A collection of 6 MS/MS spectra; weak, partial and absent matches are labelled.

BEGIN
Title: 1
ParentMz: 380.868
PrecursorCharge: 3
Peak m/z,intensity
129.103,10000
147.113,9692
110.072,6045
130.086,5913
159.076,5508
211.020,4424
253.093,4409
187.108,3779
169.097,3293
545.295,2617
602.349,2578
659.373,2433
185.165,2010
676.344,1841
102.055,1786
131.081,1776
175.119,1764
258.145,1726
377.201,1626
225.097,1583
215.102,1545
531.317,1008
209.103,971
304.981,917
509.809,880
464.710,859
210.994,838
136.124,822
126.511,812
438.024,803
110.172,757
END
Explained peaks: -
Match: unidentified

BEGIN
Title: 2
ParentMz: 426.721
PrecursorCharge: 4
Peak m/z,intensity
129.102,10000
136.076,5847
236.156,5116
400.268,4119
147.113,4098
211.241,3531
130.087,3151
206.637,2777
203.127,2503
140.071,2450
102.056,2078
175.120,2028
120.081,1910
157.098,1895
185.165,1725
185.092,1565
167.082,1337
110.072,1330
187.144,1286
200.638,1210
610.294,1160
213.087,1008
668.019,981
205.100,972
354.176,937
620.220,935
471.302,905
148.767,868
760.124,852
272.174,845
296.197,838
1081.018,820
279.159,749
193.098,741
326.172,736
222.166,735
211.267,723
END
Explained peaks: -
Match: unknown

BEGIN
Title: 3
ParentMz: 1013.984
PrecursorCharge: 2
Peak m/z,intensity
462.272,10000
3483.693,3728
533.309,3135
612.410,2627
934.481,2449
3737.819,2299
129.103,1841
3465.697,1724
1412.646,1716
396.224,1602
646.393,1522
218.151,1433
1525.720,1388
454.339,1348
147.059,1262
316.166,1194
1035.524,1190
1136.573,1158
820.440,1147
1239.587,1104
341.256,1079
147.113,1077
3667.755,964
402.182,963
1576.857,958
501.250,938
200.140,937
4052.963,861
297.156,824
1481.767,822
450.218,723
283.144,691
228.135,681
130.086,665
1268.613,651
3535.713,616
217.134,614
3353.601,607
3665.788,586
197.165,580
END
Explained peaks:
- 147.113: y1+
- 218.151: y2+
- 1525.720: b15+
- 129.103: y1-H2O+
- 130.086: y1-NH3+
- 200.140: y2-H2O+
- 297.156: b3-H2O+
Match: KDANTLGSGVSNM[+15.9949]FSHFAK
Conf.: toss-up, 60%

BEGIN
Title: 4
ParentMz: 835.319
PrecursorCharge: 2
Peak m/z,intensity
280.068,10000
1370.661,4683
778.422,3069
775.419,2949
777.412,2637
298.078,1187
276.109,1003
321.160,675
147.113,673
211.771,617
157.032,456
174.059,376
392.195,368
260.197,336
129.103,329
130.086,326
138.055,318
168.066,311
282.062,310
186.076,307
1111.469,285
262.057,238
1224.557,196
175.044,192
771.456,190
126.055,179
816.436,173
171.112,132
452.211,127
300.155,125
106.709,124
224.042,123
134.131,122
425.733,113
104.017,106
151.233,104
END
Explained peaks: -
Match: unidentified

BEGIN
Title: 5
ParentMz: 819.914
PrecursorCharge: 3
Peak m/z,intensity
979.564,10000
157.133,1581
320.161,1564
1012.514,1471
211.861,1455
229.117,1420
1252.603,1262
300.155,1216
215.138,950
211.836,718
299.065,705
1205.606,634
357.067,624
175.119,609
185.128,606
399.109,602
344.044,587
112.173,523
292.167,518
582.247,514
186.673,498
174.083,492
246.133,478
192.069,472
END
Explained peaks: -
Match: no reliable match

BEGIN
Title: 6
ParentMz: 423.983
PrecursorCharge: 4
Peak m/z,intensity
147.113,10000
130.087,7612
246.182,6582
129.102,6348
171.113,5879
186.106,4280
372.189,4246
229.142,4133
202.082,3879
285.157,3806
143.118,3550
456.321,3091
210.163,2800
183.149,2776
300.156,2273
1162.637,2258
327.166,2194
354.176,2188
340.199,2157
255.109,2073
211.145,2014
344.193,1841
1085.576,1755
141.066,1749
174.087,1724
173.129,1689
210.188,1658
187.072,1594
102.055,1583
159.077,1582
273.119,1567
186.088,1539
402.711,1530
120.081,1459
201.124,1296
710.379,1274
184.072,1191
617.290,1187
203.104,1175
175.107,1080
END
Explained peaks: -
Match: no reliable match

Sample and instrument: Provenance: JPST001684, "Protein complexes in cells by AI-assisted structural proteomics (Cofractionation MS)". Sampled organism(s): Bacillus subtilis subsp. subtilis str. 168. Protease used: trypsin. Source instrument: Q Exactive.